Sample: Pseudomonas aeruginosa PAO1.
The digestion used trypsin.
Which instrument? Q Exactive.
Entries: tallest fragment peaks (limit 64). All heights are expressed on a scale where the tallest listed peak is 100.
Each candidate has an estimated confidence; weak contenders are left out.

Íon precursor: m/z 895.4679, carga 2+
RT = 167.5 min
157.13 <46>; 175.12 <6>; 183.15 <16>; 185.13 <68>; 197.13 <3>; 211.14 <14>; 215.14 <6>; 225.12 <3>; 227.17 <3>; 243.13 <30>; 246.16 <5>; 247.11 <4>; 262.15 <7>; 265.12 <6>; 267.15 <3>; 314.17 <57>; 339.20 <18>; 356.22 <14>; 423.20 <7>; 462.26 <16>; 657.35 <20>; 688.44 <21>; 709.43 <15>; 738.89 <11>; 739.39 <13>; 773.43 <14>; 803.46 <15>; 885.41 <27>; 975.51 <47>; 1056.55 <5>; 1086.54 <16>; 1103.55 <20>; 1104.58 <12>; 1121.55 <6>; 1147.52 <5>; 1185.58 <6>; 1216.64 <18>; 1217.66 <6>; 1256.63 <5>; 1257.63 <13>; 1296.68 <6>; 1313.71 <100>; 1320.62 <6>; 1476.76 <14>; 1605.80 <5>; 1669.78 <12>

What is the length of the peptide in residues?
Number of residues: 16.

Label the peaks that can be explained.
y1 +R 175.12, y2 +S 262.15, y4 +SL 462.26, y6 +LL 688.44, y7 +D 803.46, y9 +GD 975.51, y10 +Q 1103.55, y11 +L 1216.64, y12 +P 1313.71, y12^2 657.35, y13 +Y 1476.76, y13^2 738.89, y14 +E 1605.80, b2 +AI 185.13, b3 +E 314.17, y10-NH3 1086.54, y12-NH3 1296.68, a2 157.13, internal PL-CO 183.15, internal PL 211.14, internal IE-CO 215.14, internal IE-H2O 225.12, internal LL 227.17, internal IE 243.13, internal PLQ 339.20, y13^2 isotope 739.39

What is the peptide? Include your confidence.
* AIEYPLQGDDLLSLSR: very strong, 99%

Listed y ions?
y1, y2, y4, y6, y7, y9, y10, y11, y12, y13 and y14.